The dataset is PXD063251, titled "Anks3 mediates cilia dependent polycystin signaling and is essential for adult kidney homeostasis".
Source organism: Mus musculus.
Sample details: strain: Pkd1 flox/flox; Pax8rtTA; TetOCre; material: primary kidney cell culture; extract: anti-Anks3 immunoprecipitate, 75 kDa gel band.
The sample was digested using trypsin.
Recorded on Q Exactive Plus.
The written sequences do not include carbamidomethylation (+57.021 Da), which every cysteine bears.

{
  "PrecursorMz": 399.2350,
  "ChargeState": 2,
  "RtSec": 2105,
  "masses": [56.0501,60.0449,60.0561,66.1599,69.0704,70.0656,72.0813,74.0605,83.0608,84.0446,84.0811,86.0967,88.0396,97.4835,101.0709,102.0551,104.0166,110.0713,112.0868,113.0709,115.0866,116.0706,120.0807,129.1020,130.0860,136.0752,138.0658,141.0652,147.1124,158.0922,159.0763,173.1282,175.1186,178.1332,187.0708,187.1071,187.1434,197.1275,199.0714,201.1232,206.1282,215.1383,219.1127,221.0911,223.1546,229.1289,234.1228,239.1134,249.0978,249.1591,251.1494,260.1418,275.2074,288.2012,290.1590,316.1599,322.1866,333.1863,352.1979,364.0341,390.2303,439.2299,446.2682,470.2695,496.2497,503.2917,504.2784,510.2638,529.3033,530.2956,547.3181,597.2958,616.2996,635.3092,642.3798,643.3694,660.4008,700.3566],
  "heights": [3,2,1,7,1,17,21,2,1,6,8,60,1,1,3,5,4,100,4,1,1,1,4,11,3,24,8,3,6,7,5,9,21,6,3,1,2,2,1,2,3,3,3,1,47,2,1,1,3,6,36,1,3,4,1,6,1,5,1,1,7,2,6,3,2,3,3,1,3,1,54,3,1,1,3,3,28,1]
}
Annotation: {"175.1186": "y1 +R", "333.1863": "y3 +SA", "446.2682": "y4 +L", "547.3181": "y5 +T", "660.4008": "y6 +L", "251.1494": "b2 +HL", "352.1979": "b3 +T", "158.0922": "y1-NH3", "229.1289": "y2-NH3", "316.1599": "y3-NH3", "529.3033": "y5-H2O", "530.2956": "y5-NH3", "643.3694": "y6-NH3", "223.1546": "a2", "390.2303": "p-H2O^2", "141.0652": "internal SA-H2O", "159.0763": "internal SA", "173.1282": "internal LS-CO", "187.1434": "internal LT-CO", "197.1275": "internal LT-H2O", "201.1232": "internal LS", "215.1383": "internal LT", "60.0449": "imm. S", "74.0605": "imm. T", "86.0967": "imm. L/I", "110.0713": "imm. H", "112.0868": "imm. R-NH3"}
Ranking:
* HLTLSAR 99%
Modified residues: none | Monoisotopic mass: 796.4555 Da | Error: -0.1 ppm | Cleavages seen: 5 of 6 | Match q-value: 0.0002 | Precursor neutral mass: 796.455 Da